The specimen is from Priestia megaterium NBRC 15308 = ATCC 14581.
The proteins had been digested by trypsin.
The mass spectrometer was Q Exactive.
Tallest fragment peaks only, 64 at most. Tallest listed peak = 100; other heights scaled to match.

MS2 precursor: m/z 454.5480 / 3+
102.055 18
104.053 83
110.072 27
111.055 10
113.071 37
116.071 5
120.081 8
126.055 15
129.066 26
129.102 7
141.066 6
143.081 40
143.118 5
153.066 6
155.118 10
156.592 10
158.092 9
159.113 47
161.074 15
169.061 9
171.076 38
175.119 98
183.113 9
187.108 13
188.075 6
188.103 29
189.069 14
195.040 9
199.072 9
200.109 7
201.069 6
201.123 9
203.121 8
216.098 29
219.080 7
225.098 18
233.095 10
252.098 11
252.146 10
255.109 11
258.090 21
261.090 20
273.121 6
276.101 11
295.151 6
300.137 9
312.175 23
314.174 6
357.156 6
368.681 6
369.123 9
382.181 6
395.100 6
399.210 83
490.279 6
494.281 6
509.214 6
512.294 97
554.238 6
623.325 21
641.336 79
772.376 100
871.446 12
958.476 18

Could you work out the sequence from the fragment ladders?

The precursor at m/z 454.5480 with charge 3+ has a neutral mass of 1360.622 Da.

y series, C-terminal residue first, counted from water plus a proton (19.018):
y1 175.119: +156.101 = R
y2 312.175: +137.056 = H
y3 399.210: +87.035 = S
y4 512.294: +113.084 = L/I
y5 641.336: +129.042 = E
y6 772.376: +131.040 = M
y7 871.446: +99.070 = V
y8 958.476: +87.030 = S
Last y ion to MH+: 403.15 = residues left unassigned

The b-ion series, read from the N-terminus, with a start of 1.007 (one proton):
b2 216.098: +215.091 = a gap consistent with N + T, or Q + S
b3 273.121: +57.023 = G

Across the two ladders, b 273.121 to the complement of y 958.476: 131.04 = M

Partial sequence: [215.091]GMSVMELSHR. L = Leu or Ile.

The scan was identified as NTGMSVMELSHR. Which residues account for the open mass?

215.091: NT, 215.091 by calculation
Its calculated mass is 1360.623 Da, and the precursor gives 1360.622.

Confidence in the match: 99%
What each peak is: y6 = 772.376, y1 = 175.119, y4 = 512.294, imm. M = 104.053, y3 = 399.210, y5 = 641.336, int. SV-CO = 159.113, b2 = 216.098, a2 = 188.103, imm. H = 110.072, y2 = 312.175, y5-H2O = 623.325, int. GMS-H2O = 258.090, int. ME = 261.090, int. SH = 225.098, y8 = 958.476, imm. E = 102.055, int. GM-CO = 161.074, int. GM = 189.069, int. SV = 187.108, y7 = 871.446, int. GMS = 276.101, b3-H2O = 255.109, int. ME-CO = 233.095, y2 2+ = 156.592, int. LS-H2O = 183.113, b2-NH3 = 199.072, y1-NH3 = 158.092, int. LS = 201.123, y3 2+ = 200.109, int. MS = 219.080, y2-NH3 = 295.151, y4-H2O = 494.281, b3 = 273.121, y3-NH3 = 382.181, int. MS-H2O = 201.069